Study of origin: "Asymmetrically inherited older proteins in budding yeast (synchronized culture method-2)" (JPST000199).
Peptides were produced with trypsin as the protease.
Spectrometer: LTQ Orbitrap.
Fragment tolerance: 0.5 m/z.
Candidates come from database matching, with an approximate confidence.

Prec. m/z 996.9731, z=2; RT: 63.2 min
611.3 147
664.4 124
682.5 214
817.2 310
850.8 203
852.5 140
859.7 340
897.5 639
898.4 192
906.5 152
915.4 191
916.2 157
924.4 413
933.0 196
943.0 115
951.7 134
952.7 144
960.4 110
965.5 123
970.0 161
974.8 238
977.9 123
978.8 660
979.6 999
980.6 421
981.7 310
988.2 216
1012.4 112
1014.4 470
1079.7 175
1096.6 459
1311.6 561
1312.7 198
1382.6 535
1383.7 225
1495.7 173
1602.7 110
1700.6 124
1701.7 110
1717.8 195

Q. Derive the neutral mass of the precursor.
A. 1991.932 Da, calculated as (m/z − 1.00728) × 2.

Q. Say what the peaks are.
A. 897.5 [y7]; 1012.4 [y8]; 1311.6 [y11]; 1382.6 [y12]; 1495.7 [y13]; 817.2 [y14++]; 611.3 [b5]; 852.5 [b8]; 1096.6 [b10]; 1602.7 [b14]; 1717.8 [b15]; 859.7 [b15++]; 664.4 [b6-H2O or y5-H2O]; 682.5 [y5 or b6]; 988.2 [prec-H2O++]; 898.4 [y7 isotope]; 1312.7 [y11 isotope]; 1383.7 [y12 isotope]

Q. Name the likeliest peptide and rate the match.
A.
1. C[Carbamidomethyl]SIHLAGLEDSQYKDEK: 99%

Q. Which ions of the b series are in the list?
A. b5, b8, b10, b14 and b15.

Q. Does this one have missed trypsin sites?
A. 1, after K14.